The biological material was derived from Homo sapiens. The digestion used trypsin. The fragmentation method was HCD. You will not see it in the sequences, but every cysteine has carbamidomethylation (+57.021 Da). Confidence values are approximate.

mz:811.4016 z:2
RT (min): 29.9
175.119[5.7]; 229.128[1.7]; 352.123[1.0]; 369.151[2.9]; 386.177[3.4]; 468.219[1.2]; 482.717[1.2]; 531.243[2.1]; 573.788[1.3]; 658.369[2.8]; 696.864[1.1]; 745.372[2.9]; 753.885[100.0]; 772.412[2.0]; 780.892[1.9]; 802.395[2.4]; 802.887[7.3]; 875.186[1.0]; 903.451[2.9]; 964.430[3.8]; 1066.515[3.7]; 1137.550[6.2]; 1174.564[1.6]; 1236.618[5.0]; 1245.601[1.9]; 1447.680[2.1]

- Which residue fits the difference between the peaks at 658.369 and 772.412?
  A residue mass of 114.043, that of asparagine (N), matches the observed gap of 114.043.

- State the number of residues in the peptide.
  It contains 14 residues.

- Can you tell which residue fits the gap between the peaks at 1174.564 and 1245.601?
  Spacing 71.037 -> alanine (A), residue mass 71.037.

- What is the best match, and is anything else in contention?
  DNRVAYMNPIAMAR
Confidence: confident
Lower-ranked matches: n/a

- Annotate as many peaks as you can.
  175.119 y1; 658.369 y6; 772.412 y7; 903.451 y8; 1066.515 y9; 1137.550 y10; 1236.618 y11; 696.864 y12++; 753.885 y13++; 386.177 b3; 964.430 b8; 482.717 b8++; 531.243 b9++; 1174.564 b10; 1245.601 b11; 1447.680 b13; 229.128 y2-NH3; 745.372 y13-NH3++; 369.151 b3-NH3; 468.219 b4-NH3; 802.395 p-H2O++; 802.887 p-NH3++